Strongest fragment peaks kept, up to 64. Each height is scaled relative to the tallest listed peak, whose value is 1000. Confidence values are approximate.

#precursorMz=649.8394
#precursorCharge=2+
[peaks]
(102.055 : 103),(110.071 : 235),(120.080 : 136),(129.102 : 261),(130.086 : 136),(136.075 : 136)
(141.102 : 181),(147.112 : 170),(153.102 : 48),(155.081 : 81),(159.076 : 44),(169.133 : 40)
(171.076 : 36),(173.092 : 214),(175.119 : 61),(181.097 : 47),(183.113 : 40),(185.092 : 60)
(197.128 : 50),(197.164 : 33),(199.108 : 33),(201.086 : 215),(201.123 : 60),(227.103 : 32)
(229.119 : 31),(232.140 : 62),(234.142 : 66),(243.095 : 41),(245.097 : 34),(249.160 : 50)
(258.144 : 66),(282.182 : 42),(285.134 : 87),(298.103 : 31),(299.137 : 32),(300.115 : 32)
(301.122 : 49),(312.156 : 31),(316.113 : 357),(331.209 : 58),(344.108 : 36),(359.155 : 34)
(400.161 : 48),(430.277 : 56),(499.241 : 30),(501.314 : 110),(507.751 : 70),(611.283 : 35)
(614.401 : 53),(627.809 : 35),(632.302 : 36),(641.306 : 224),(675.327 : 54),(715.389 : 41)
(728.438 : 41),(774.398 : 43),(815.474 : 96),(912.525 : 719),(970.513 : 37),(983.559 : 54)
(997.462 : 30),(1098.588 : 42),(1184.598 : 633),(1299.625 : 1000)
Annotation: 102.055 (immonium E), 173.092 (a2), 175.119 (y1), 201.086 (b2), 232.140 (y2), 298.103 (b3-H2O), 316.113 (b3), 331.209 (y3), 430.277 (y4), 501.314 (y5), 614.401 (y6), 728.438 (y7), 815.474 (y8), 912.525 (y9), 983.559 (y10), 1098.588 (y11)
Candidate: AEDAPSNLAVVGR
Est. probability: 99%
Share of listed intensity explained: 32%
Bond coverage: 11 of 12
Precursor neutral mass: 1297.664 Da

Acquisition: Protease used: trypsin. The mass spectrometer was Q Exactive. These are deconvoluted peaks, so an ion of higher charge, the precursor included, can appear at its 1+ m/z.